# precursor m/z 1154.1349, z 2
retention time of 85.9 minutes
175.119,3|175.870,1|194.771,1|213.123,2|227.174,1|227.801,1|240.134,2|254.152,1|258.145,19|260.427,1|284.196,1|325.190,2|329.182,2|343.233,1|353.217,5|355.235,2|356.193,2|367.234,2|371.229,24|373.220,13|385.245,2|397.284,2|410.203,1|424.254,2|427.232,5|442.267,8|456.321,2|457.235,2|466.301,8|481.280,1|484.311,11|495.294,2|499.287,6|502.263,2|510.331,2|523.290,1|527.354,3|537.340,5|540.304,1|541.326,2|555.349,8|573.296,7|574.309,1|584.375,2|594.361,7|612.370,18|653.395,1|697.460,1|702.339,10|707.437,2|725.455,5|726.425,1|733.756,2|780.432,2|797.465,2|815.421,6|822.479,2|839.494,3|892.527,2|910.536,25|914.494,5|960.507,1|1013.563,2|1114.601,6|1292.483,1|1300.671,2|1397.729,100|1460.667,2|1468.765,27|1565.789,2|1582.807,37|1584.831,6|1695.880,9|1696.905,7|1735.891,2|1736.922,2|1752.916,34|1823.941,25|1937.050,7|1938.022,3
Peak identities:
175.119  y1
227.174  internal LL
240.134  b3-H2O
258.145  b3
284.196  internal AVL
343.233  a4
353.217  b4-H2O
355.235  internal LLAG
356.193  y3-NH3
371.229  b4
373.220  y3
397.284  internal AVLL
456.321  a5
466.301  b5-H2O
484.311  b5
502.263  y4
527.354  a6
537.340  b6-H2O
555.349  b6
573.296  y5
584.375  a7
594.361  b7-H2O
612.370  b7
697.460  a8
702.339  y6
707.437  b8-H2O
725.455  b8
815.421  y7
822.479  b9-NH3
839.494  b9
892.527  b10-H2O
910.536  b10
914.494  y8
960.507  y19-NH3^2
1013.563  y9
1114.601  y10
1300.671  y12
1397.729  y13
1468.765  y14
1565.789  y15-NH3
1582.807  y15
1695.880  y16
1735.891  y17-NH3
1752.916  y17
1823.941  y18
1937.050  y19
Interpretation: SAVLLAGLNAPGETVVIEAEPTR
ID confidence: 99%
Modified residues: none
Calculated monoisotopic mass: 2306.2482 Da
Error: +3.1 ppm
Explained intensity: 85%
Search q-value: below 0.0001
Source protein: 3-phosphoshikimate 1-carboxyvinyltransferase (aroA, A1B474)
Position in protein: 179-201
Species: Paracoccus denitrificans
Residues the ladder does not order: S1-V3, G12-E13, P21-T22

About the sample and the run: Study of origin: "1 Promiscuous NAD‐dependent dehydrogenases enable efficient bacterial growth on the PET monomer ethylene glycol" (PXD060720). The sample derives from Paracoccus denitrificans SD1. Recorded for this sample: material: cells. Digestion of the proteins employed trypsin. The instrument was Orbitrap Exploris 480, and the fragmentation method was HCD.